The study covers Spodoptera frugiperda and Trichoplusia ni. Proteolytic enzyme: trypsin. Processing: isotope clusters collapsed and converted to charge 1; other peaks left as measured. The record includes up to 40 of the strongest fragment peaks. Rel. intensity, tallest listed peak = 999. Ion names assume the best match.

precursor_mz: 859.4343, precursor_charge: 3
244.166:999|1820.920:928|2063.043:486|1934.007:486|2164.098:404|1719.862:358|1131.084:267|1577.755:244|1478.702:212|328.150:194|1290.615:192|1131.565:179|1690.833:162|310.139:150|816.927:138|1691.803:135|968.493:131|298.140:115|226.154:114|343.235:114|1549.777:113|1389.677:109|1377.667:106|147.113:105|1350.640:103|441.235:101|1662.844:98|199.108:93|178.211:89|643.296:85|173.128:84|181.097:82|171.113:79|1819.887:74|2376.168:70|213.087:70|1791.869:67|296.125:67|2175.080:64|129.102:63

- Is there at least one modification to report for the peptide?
  No, none to report.

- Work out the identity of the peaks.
  m/z 147.113: y1
m/z 244.166: y2
m/z 343.235: y3
m/z 816.927: y14 2+
m/z 1719.862: y15
m/z 1820.920: y16
m/z 1934.007: y17
m/z 2063.043: y18
m/z 2164.098: y19
m/z 1131.084: y20 2+
m/z 2376.168: y21
m/z 643.296: b6
m/z 129.102: y1-H2O
m/z 226.154: y2-H2O
m/z 298.140: b3-H2O
m/z 173.128: a2
m/z 171.113: int(PT-CO)
m/z 181.097: int(PT-H2O)
m/z 199.108: int(PT)
m/z 213.087: int(DP)
m/z 310.139: int(PTE-H2O)
m/z 328.150: int(PTE)
m/z 441.235: int(PTEL)

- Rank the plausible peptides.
  LSDPTELTSPAFREEFGEVQVPK (almost certain)

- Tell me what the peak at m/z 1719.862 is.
  The ion at m/z 1719.862 is y15, corresponding to the last 15 residues (SPAFREEFGEVQVPK), charge 1+.

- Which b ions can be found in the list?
  b6.

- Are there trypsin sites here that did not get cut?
  Number missed: 1, directly after R13.

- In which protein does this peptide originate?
  Renin receptor (LOC113496332, A0A7E5VSQ5, Trichoplusia ni), residues 137 to 159.